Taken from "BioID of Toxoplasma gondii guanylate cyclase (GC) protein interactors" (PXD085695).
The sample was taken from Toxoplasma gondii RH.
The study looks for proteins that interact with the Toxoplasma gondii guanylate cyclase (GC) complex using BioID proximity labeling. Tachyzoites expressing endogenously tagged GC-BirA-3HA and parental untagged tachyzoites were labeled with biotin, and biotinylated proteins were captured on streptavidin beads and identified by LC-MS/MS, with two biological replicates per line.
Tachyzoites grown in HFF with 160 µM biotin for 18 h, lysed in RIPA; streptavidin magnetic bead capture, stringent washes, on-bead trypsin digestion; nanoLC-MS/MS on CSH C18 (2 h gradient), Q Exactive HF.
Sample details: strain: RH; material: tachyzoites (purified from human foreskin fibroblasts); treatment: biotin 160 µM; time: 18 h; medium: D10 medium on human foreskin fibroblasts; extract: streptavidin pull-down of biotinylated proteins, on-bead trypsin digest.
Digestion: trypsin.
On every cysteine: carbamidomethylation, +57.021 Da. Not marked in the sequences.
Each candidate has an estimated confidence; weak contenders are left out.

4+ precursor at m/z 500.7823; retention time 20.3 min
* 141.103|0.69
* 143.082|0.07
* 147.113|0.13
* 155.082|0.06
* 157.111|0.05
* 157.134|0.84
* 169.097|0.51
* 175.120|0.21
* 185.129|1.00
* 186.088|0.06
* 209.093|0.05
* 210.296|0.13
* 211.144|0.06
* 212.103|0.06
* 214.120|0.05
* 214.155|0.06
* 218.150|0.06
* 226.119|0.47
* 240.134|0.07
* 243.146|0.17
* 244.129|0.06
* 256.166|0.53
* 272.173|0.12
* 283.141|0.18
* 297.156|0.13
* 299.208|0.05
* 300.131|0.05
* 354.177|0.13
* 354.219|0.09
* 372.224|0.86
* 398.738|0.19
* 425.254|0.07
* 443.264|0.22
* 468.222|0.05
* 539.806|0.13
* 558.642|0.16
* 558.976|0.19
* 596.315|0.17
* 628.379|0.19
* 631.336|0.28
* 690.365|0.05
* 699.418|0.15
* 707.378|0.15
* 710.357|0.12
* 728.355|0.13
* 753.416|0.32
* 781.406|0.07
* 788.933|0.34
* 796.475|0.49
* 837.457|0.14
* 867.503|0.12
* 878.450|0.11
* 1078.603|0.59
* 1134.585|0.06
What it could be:
1. LAAAPAGGANKPNAPAGKAPGAK (99%)
PTMs: none | Molecular formula: C87H146N28O26 | Share of listed intensity explained: 82% | Precursor neutral mass: 1999.100 Da
Fragment annotation:
* 185.129 = b2
* 372.224 = y4
* 157.134 = a2
* 141.103 = AP-CO internal
* 1078.603 = y12
* 256.166 = b3
* 169.097 = AP internal
* 796.475 = y9
* 226.119 = PAG internal
* 788.933 = y18^2+
* 753.416 = y17^2+
* 443.264 = y5
* 398.738 = y9^2+
* 628.379 = y7
* 558.976 = y19^3+ M+1
* 283.141 = PNA internal
* 243.146 = NK internal
* 558.642 = y19^3+
* 699.418 = y8
* 837.457 = y19^2+
* 297.156 = APAG internal
* 147.113 = y1
* 539.806 = y12^2+
* 354.177 = NAPA internal
* 867.503 = y10
* 425.254 = PAGKA internal
* 143.082 = AA internal
* 240.134 = AAP internal
* 212.103 = PN internal
* 218.150 = y2
* 186.088 = AN internal
* 155.082 = PG internal
* 468.222 = PAGGAN internal
* 300.131 = GGAN internal
* 214.120 = AAA internal